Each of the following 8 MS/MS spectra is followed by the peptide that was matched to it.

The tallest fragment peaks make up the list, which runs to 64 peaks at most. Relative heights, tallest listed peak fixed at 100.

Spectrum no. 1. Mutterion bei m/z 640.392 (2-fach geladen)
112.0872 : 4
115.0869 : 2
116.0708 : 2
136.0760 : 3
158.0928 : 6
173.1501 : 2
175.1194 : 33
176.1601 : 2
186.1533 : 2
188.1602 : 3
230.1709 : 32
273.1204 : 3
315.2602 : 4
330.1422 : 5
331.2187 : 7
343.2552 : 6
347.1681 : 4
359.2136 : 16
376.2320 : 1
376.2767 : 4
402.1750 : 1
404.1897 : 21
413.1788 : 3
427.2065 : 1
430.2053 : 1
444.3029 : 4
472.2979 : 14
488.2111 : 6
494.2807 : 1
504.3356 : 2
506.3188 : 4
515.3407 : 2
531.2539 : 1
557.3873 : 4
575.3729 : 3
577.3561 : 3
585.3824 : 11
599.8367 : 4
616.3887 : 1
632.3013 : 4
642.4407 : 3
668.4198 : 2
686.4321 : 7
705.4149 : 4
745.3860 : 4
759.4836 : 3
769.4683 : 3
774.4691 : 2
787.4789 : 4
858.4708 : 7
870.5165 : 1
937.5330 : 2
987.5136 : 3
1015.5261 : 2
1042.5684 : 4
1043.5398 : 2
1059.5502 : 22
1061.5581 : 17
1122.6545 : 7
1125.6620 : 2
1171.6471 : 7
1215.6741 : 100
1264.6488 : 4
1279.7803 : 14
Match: [+229.1629]-LYAQAQK[+229.1629] - 90%
Molecular formula: C53[13C]8H100N12[15N]2O15
Share of listed intensity explained: 18%
Bonds covered: 6 of 6
Residues whose order the peaks leave open: none
Peak identities:
* 376.2767 = y1
* 504.3356 = y2
* 575.3729 = y3
* 774.4691 = y5
* 937.5330 = y6
* 343.2552 = b1
* 506.3188 = b2
* 577.3561 = b3
* 705.4149 = b4
* 315.2602 = a1
* 1279.7803 = parent
* 136.0760 = immonium Y
* 230.1709 = cleaved tag

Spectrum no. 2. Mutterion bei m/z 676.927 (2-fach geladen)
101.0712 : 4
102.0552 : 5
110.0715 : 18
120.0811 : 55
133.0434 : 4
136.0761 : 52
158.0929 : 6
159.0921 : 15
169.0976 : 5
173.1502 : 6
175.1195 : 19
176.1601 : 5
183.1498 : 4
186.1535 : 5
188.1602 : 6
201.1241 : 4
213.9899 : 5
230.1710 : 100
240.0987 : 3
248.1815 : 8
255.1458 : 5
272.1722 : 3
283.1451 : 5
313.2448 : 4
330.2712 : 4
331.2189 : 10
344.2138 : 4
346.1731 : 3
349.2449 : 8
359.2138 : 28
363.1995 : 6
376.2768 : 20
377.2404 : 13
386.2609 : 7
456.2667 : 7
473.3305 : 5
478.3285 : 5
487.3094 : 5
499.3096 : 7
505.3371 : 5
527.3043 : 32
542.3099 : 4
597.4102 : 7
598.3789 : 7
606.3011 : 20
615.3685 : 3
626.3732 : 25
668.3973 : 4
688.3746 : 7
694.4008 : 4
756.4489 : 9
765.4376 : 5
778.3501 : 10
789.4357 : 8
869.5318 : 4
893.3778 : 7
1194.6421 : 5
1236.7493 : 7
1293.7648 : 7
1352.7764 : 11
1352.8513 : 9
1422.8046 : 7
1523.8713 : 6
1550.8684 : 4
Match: [+229.1629]-NLALDLVLPR - 90%
Molecular formula: C59[13C]4H110N15[15N]O16
Share of listed intensity explained: 24%
Bonds covered: 5 of 9
Residues whose order the peaks leave open: L2-D5, V7-L8
Peak identities:
* 175.1195 = y1
* 272.1722 = y2
* 597.4102 = y5
* 344.2138 = b1
* 756.4489 = b5
* 869.5318 = b6
* 158.0929 = y1-NH3
* 255.1458 = y2-NH3
* 1352.8513 = parent
* 230.1710 = cleaved tag

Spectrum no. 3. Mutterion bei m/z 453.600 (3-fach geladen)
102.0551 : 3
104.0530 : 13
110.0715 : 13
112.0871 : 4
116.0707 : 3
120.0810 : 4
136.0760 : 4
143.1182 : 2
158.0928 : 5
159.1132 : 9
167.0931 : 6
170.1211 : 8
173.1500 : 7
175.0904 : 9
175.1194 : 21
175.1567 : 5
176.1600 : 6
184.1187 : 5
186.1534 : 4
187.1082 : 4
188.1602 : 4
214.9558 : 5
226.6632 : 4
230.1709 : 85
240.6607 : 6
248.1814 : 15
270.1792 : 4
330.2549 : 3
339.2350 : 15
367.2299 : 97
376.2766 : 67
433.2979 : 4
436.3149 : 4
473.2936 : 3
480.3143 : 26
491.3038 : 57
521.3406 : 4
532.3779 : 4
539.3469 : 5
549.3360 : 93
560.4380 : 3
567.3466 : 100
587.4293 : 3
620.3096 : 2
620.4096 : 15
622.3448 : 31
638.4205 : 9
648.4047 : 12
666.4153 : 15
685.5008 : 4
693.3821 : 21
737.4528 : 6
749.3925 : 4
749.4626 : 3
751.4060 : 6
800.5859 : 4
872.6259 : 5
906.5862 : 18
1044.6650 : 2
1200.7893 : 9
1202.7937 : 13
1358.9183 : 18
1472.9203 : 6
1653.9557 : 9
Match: [+229.1629]-HISVAMDK[+229.1629] - 99%
Molecular formula: C54[13C]8H105N13[15N]2O16S
Share of listed intensity explained: 72%
Bonds covered: 7 of 7
Residues whose order the peaks leave open: none
Peak identities:
* 376.2766 = y1
* 491.3038 = y2
* 622.3448 = y3
* 693.3821 = y4
* 367.2299 = b1
* 184.1187 = b1^2
* 480.3143 = b2
* 240.6607 = b2^2
* 567.3466 = b3
* 666.4153 = b4
* 737.4528 = b5
* 473.2936 = y2-H2O
* 549.3360 = b3-H2O
* 648.4047 = b4-H2O
* 339.2350 = a1
* 539.3469 = a3
* 638.4205 = a4
* 159.1132 = SV-CO internal
* 187.1082 = SV internal
* 104.0530 = immonium M
* 110.0715 = immonium H
* 230.1709 = cleaved tag

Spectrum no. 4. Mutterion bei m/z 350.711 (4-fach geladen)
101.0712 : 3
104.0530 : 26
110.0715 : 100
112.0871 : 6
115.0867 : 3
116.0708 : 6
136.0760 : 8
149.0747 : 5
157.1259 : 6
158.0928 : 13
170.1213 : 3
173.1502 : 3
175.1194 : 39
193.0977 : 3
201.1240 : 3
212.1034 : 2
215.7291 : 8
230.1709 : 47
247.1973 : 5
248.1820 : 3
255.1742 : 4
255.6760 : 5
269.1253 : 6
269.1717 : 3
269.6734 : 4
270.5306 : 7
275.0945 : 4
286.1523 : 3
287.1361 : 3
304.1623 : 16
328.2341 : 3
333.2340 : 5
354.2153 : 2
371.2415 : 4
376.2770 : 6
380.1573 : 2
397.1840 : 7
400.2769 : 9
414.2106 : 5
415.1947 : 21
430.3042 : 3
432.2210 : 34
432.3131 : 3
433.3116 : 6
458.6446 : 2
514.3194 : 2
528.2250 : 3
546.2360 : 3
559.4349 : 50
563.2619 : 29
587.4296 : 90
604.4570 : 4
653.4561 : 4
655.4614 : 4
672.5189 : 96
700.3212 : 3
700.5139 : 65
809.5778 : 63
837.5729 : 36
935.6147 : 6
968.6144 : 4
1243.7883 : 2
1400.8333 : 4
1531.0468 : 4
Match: [+229.1629]-K[+229.1629]LHMQER - 99%
Molecular formula: C55[13C]8H108N16[15N]2O15S
Share of listed intensity explained: 81%
Bonds covered: 6 of 6
Residues whose order the peaks leave open: none
Peak identities:
* 175.1194 = y1
* 304.1623 = y2
* 432.2210 = y3
* 563.2619 = y4
* 700.3212 = y5
* 587.4296 = b1
* 700.5139 = b2
* 837.5729 = b3
* 968.6144 = b4
* 158.0928 = y1-NH3
* 286.1523 = y2-H2O
* 287.1361 = y2-NH3
* 414.2106 = y3-H2O
* 415.1947 = y3-NH3
* 546.2360 = y4-NH3
* 559.4349 = a1
* 672.5189 = a2
* 809.5778 = a3
* 101.0712 = immonium Q
* 104.0530 = immonium M
* 110.0715 = immonium H
* 112.0871 = immonium R-NH3
* 230.1709 = cleaved tag

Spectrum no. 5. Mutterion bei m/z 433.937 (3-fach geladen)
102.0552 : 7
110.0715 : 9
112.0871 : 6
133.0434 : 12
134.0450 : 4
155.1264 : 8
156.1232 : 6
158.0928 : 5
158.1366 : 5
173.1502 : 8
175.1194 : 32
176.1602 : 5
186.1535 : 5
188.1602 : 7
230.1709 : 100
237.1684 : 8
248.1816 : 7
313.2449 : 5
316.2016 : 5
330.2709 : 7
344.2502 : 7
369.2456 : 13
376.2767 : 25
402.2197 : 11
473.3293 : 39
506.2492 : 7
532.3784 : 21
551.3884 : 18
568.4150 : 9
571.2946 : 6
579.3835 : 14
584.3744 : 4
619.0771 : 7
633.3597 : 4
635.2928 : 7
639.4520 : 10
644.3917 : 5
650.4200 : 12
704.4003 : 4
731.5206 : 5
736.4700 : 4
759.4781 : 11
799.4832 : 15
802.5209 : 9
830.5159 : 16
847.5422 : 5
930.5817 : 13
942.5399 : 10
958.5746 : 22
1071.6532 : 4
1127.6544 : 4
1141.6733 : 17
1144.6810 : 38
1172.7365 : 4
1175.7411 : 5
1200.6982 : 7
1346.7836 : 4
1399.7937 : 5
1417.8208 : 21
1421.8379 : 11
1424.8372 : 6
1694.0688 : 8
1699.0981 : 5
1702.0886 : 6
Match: [+229.1629]-RPIAC[+57.0215]PK[+229.1629] - 98%
Molecular formula: C52[13C]8H104N14[15N]2O13S
Share of listed intensity explained: 32%
Bonds covered: 4 of 6
Residues whose order the peaks leave open: R1-I3
Peak identities:
* 376.2767 = y1
* 473.3293 = y2
* 237.1684 = y2^2
* 633.3597 = y3
* 704.4003 = y4
* 579.3835 = b3-NH3
* 650.4200 = b4-NH3
* 568.4150 = a3
* 112.0871 = immonium R-NH3
* 133.0434 = immonium C(cam)
* 230.1709 = cleaved tag

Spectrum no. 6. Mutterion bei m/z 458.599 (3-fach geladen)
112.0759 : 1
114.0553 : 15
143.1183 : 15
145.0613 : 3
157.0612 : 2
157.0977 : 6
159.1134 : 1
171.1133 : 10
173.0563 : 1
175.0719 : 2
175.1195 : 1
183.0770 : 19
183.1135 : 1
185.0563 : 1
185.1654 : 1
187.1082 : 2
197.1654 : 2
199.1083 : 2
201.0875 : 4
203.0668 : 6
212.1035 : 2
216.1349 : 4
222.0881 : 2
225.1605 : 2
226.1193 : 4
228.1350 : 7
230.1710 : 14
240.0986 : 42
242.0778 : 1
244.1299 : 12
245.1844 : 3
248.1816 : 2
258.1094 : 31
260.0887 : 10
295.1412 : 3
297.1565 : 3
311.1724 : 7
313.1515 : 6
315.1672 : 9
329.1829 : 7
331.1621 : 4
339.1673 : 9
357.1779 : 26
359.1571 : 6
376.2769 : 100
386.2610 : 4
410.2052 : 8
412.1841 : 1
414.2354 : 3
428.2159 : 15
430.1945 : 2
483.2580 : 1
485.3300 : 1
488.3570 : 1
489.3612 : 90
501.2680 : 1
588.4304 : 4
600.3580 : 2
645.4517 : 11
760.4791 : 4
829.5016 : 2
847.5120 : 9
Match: [+42.0106]-ASGVAVSDGVIK[+229.1629] - 99%
Molecular formula: C57[13C]4H105N14[15N]O20
Share of listed intensity explained: 89%
Bonds covered: 11 of 11
Residues whose order the peaks leave open: none
Peak identities:
* 376.2769 = y1
* 489.3612 = y2
* 245.1844 = y2^2
* 588.4304 = y3
* 645.4517 = y4
* 760.4791 = y5
* 847.5120 = y6
* 114.0553 = b1
* 201.0875 = b2
* 258.1094 = b3
* 357.1779 = b4
* 428.2159 = b5
* 829.5016 = y6-H2O
* 183.0770 = b2-H2O
* 240.0986 = b3-H2O
* 339.1673 = b4-H2O
* 410.2052 = b5-H2O
* 329.1829 = a4
* 143.1183 = VA-CO internal
* 145.0613 = SG internal
* 157.0977 = GV internal
* 159.1134 = VS-CO internal
* 171.1133 = VA internal
* 173.0563 = DG internal
* 175.0719 = SD-CO internal
* 185.0563 = SD-H2O internal
* 187.1082 = VS internal
* 203.0668 = SD internal
* 226.1193 = SGV-H2O internal
* 228.1350 = GVA internal
* 242.0778 = SDG-H2O internal
* 244.1299 = SGV internal
* 260.0887 = SDG internal
* 315.1672 = SGVA internal
* 359.1571 = VSDG internal
* 230.1710 = cleaved tag

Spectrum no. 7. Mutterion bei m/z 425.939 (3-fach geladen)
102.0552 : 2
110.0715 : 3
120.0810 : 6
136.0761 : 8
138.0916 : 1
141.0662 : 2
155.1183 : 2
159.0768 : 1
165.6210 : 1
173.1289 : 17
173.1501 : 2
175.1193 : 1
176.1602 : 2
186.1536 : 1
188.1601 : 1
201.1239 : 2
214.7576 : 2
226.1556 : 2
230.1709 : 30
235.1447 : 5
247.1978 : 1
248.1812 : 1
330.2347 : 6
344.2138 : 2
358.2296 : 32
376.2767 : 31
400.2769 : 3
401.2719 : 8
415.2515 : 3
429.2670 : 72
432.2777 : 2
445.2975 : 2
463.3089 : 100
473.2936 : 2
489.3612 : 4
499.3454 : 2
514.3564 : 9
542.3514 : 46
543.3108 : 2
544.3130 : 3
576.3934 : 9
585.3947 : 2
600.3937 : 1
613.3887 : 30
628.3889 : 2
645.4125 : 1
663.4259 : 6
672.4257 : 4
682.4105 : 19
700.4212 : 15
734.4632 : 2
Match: [+229.1629]-QALASISK[+229.1629] - 99%
Molecular formula: C51[13C]8H104N12[15N]2O16
Share of listed intensity explained: 87%
Bonds covered: 7 of 7
Residues whose order the peaks leave open: none
Peak identities:
* 376.2767 = y1
* 463.3089 = y2
* 576.3934 = y3
* 663.4259 = y4
* 734.4632 = y5
* 358.2296 = b1
* 429.2670 = b2
* 542.3514 = b3
* 613.3887 = b4
* 700.4212 = b5
* 445.2975 = y2-H2O
* 645.4125 = y4-H2O
* 682.4105 = b5-H2O
* 330.2347 = a1
* 401.2719 = a2
* 514.3564 = a3
* 585.3947 = a4
* 672.4257 = a5
* 141.0662 = AS-H2O internal
* 159.0768 = AS internal
* 173.1289 = SI-CO internal
* 201.1239 = SI internal
* 230.1709 = cleaved tag

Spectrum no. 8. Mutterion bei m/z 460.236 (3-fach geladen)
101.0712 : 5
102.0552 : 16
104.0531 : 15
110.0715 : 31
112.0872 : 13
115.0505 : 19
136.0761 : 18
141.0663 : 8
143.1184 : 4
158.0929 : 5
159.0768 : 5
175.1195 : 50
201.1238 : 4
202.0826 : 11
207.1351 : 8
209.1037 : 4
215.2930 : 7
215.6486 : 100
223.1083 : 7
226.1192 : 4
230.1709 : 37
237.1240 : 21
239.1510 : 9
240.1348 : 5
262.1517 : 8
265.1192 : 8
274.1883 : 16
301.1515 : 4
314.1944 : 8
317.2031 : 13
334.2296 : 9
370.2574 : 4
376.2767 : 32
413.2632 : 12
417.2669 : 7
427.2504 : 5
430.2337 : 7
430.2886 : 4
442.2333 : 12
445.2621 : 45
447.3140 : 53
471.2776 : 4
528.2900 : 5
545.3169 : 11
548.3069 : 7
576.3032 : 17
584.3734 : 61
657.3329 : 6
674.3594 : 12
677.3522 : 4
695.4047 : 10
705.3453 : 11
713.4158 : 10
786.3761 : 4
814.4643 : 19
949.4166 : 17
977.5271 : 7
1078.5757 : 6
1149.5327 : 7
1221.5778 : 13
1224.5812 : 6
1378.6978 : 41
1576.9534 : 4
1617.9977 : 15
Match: [+229.1629]-SQMEEDVRR - 99%
Molecular formula: C52[13C]4H96N17[15N]O20S
Share of listed intensity explained: 50%
Bonds covered: 7 of 8
Residues whose order the peaks leave open: V7-R8
Peak identities:
* 175.1195 = y1
* 430.2886 = y3
* 215.6486 = y3^2
* 545.3169 = y4
* 674.3594 = y5
* 317.2031 = b1
* 445.2621 = b2
* 576.3032 = b3
* 705.3453 = b4
* 949.4166 = b6
* 158.0929 = y1-NH3
* 314.1944 = y2-NH3
* 413.2632 = y3-NH3
* 207.1351 = y3-NH3^2
* 528.2900 = y4-NH3
* 657.3329 = y5-NH3
* 786.3761 = y6-NH3
* 427.2504 = b2-H2O
* 417.2669 = a2
* 548.3069 = a3
* 677.3522 = a4
* 1378.6978 = parent
* 101.0712 = immonium Q
* 102.0552 = immonium E
* 104.0531 = immonium M
* 112.0872 = immonium R-NH3
* 230.1709 = cleaved tag

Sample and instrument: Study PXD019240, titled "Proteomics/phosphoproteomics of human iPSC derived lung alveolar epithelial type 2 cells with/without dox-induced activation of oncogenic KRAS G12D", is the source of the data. The sample comes from Homo sapiens. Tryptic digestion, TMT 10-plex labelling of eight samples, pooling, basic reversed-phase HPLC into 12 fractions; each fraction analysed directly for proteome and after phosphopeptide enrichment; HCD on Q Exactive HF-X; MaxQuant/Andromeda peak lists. The protein sample was treated with trypsin for digestion. Which instrument? Q Exactive HF-X. Fragment peaks have been charge-reduced to 1+ wherever their charge could be determined.